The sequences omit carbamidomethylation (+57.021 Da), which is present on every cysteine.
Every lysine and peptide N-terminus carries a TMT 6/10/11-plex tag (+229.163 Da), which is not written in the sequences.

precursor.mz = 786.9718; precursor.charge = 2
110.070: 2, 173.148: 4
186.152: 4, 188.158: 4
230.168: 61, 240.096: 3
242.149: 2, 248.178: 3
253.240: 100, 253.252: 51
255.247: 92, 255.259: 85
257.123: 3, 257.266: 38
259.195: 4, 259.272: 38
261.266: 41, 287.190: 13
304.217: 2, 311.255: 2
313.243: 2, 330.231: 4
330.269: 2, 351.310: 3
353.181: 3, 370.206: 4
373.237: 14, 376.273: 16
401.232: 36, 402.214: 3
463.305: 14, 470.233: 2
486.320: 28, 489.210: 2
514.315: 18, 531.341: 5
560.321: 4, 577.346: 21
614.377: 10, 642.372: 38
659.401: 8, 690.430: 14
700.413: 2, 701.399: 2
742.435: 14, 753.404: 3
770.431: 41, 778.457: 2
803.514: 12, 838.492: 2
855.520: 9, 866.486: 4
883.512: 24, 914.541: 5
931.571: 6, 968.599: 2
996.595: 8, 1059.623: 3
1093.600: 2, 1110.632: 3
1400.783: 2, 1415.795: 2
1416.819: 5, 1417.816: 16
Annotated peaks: {"376.273": "y1", "463.305": "y2", "577.346": "y3", "690.430": "y4", "803.514": "y5", "931.571": "y6", "1059.623": "y7", "287.190": "b1", "401.232": "b2", "514.315": "b3", "642.372": "b4", "770.431": "b5", "883.512": "b6", "996.595": "b7", "1110.632": "b8", "560.321": "y3-17", "914.541": "y6-17", "753.404": "b5-17", "866.486": "b6-17", "259.195": "a1", "373.237": "a2", "486.320": "a3", "614.377": "a4", "742.435": "a5", "855.520": "a6", "968.599": "a7", "778.457": "prec-17^2+", "370.206": "int. IQQ", "230.168": "tag ion"}
Best hit: GNIQQLINSK
Assignment confidence: very high, 99%
Modified residues: only the fixed ones
Formula: C63[13C]8H123N17[15N]2O20

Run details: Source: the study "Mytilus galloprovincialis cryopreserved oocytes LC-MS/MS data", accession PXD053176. The analysed material came from Mytilus galloprovincialis. The sample: material: oocytes; multiplexed conditions: seawater control, DMSO 1.5 M, ethylene glycol 1.5 M, each cryoprotectant with flash freezing or monitored slow freezing; fraction: 7. Proteins were digested with trypsin. Instrument for these spectra: LTQ Orbitrap Elite.